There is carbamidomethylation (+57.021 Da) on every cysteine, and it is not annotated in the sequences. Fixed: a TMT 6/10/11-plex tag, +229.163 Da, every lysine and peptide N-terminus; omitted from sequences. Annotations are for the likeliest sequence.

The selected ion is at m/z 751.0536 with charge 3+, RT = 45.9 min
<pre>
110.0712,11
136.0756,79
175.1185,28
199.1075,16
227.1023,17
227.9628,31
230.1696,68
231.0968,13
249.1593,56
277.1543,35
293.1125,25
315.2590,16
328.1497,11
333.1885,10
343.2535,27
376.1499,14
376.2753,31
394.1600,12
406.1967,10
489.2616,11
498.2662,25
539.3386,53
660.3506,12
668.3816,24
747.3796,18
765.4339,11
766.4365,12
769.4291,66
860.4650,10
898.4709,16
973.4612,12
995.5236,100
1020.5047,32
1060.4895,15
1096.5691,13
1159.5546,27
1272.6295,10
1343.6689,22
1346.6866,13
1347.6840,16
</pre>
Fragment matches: y_1 (175.1185) | y_12 (1020.5047) | b_4 (660.3506) | b_5 (747.3796) | b_6 (860.4650) | whole tag (230.1696)
Best match: SSQQSLNGSIGGGGGSVVSSTR, possible
Observed mass: 2250.139 Da

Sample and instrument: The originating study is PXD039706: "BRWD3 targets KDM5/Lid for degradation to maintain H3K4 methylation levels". organism=Drosophila melanogaster. The sample was digested using trypsin. Acquisition: HCD on Orbitrap Fusion.